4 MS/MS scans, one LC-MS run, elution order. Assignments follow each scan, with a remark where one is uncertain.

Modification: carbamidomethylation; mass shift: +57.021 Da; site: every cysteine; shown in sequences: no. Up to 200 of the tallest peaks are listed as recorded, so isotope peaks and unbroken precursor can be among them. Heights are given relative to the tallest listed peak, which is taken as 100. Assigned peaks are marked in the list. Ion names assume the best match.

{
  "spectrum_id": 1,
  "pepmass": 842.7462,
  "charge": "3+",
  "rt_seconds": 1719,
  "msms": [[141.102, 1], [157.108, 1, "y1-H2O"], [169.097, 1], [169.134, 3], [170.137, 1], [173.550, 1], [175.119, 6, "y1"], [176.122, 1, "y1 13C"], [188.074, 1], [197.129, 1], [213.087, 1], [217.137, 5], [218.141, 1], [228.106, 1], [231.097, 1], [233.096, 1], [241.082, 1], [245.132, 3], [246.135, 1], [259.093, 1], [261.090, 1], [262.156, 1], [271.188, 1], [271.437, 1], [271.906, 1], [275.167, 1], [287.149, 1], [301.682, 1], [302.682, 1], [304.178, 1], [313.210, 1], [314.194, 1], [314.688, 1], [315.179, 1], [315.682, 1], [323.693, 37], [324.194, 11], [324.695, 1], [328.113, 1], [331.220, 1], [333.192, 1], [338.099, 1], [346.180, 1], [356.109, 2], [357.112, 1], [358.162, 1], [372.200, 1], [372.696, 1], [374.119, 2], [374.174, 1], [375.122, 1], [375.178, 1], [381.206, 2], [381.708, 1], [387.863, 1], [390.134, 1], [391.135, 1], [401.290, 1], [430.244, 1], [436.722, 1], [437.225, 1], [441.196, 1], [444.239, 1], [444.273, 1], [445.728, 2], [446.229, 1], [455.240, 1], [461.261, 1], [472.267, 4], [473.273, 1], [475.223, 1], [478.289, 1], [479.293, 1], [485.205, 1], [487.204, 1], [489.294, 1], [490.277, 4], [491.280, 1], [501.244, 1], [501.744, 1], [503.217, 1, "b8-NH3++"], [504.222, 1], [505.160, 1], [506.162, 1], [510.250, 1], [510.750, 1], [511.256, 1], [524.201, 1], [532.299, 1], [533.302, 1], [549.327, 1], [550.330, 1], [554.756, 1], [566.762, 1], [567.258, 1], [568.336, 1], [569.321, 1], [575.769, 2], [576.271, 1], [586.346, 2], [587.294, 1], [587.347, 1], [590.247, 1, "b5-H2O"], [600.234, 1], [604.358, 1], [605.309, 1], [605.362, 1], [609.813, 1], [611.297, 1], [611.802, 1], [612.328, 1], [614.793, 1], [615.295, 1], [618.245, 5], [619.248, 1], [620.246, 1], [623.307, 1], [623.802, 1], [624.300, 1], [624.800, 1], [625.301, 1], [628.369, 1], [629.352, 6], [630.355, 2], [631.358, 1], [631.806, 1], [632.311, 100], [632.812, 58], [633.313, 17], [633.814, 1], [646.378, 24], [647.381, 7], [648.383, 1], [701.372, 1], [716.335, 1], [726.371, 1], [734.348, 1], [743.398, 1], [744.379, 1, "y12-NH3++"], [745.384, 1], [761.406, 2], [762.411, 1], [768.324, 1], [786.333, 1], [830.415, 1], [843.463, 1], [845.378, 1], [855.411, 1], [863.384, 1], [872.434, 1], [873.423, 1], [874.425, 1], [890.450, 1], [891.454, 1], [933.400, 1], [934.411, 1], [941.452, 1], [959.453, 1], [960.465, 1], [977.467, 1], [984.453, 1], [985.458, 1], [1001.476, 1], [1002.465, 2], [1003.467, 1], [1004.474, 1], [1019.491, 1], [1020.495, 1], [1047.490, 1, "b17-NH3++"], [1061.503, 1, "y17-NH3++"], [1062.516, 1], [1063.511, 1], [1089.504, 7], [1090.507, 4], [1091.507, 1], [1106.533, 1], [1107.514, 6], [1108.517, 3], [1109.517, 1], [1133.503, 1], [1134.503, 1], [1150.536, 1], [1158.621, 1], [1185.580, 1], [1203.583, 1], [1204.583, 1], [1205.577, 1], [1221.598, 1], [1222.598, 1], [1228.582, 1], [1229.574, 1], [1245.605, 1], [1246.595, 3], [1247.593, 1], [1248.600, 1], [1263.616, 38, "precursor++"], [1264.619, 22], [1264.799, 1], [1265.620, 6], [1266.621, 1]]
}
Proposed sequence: ACRGYWPMYIGGYLEHRQIR
P(correct): 0.25
Other possibilities: something unlisted (prob. 0.75)

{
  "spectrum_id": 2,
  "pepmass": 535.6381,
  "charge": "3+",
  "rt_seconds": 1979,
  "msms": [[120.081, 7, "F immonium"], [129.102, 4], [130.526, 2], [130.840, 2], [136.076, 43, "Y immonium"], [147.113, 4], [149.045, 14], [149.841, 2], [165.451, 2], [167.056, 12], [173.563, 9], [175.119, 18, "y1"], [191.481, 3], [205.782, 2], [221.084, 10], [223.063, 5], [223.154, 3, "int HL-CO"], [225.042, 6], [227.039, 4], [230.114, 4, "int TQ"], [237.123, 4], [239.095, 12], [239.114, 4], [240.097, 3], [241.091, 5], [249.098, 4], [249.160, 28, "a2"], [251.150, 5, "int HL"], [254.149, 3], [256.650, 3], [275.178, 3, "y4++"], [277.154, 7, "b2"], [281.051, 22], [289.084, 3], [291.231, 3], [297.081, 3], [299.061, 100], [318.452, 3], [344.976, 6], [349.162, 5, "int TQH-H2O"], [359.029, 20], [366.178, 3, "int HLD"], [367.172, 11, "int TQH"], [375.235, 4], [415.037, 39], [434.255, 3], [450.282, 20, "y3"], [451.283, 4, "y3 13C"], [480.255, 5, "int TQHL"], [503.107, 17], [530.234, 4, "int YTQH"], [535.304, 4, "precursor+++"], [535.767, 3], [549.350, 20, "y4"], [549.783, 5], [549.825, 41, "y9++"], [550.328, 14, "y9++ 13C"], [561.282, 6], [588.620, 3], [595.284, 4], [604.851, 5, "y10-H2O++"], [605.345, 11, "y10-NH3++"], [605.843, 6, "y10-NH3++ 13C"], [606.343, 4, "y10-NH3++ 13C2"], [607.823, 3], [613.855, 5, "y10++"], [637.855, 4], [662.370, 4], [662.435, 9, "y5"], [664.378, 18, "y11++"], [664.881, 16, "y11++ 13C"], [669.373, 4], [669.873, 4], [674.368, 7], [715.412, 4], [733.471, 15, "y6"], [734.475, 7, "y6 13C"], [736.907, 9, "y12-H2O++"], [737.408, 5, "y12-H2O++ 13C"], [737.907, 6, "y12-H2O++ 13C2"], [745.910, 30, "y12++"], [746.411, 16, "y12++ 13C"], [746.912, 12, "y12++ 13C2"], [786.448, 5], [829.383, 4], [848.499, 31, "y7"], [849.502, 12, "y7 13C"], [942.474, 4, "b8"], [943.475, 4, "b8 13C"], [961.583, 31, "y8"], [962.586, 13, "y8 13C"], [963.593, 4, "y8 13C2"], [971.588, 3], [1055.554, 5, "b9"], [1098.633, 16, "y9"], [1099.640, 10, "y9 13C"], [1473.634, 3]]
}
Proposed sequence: IYTQHLDALVFKR picked at isotope +1
P(correct): 0.99
Chemical formula: C75H118N20O19; Calculated mass: 1602.8882 Da

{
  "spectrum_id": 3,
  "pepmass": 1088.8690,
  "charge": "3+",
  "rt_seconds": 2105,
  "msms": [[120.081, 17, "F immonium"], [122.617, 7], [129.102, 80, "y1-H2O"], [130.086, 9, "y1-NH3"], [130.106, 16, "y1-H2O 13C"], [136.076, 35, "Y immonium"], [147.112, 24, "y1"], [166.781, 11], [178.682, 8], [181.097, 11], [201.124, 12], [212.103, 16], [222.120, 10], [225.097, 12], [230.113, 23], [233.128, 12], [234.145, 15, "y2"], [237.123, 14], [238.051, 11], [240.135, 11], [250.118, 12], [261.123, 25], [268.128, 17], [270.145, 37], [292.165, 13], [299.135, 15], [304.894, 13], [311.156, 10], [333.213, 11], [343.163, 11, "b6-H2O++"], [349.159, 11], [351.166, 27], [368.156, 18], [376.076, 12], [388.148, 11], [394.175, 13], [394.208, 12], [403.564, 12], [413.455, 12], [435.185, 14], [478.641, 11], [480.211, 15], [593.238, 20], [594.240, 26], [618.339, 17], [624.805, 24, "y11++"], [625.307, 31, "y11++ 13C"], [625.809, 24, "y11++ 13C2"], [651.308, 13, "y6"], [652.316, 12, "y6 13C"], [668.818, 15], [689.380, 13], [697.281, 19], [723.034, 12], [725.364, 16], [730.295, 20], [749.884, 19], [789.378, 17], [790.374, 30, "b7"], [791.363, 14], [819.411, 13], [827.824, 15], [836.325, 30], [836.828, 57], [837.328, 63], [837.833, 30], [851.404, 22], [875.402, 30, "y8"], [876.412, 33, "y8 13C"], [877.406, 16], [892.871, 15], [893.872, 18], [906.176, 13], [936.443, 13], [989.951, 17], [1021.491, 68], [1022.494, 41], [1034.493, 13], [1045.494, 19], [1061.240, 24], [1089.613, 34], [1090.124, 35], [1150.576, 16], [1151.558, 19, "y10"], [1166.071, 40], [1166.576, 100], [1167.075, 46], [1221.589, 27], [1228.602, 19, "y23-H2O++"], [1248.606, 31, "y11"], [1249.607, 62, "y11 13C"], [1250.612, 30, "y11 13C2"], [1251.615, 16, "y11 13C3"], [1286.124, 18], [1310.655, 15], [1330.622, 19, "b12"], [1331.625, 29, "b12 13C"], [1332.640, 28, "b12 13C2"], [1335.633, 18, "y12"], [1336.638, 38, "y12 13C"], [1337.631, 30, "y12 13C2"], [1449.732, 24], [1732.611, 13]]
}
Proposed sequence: FEKPNSSPNSLEPSTTVLSPYISHGCLSSK picked at isotope +1
P(correct): 0.90
Chemical formula: C142H223N37O49S; Calculated mass: 3262.5816 Da

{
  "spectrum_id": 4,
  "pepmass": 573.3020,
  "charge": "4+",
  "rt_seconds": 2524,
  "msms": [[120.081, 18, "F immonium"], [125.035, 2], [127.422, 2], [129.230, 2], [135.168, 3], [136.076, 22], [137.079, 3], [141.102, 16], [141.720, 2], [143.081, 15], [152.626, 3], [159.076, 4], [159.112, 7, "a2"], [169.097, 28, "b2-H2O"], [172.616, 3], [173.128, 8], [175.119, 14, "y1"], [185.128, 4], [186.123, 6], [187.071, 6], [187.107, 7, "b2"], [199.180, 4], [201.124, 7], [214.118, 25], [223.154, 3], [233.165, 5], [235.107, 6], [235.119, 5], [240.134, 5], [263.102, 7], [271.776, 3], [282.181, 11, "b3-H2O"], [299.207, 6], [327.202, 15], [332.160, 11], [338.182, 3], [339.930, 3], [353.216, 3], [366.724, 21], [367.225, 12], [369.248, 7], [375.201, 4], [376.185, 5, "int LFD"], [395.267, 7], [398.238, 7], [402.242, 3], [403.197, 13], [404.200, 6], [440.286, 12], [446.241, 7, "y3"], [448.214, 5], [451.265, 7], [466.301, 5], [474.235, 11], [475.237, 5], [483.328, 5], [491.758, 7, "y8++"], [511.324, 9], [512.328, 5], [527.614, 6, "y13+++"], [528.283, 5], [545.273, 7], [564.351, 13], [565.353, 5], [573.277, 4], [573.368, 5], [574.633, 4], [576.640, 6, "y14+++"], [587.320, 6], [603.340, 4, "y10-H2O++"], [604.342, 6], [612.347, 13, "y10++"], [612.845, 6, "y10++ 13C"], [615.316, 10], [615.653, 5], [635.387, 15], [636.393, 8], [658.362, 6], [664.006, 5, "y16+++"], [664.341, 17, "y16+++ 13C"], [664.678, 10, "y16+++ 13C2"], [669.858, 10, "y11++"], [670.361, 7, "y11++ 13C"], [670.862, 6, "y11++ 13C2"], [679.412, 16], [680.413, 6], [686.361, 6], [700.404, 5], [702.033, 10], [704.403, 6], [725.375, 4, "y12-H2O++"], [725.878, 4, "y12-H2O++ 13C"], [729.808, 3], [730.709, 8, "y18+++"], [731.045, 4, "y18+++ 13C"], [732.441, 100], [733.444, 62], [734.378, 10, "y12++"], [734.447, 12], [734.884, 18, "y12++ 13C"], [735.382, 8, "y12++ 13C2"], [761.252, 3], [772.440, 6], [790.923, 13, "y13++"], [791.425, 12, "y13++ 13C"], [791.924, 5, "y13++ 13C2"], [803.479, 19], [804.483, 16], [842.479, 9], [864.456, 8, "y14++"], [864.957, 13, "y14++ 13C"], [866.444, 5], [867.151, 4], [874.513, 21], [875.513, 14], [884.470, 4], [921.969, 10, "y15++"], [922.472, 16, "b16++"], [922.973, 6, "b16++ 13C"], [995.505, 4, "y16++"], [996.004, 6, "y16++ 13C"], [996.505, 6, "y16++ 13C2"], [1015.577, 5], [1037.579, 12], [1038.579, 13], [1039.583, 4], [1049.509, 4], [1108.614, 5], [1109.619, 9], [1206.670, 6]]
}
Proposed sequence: VSLFDFLEDKLPNVPERDR picked at isotope +1
P(correct): 0.99
Chemical formula: C103H161N27O32; Calculated mass: 2288.1801 Da

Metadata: The digest was prepared with trypsin. Acquisition was done on Orbitrap Fusion.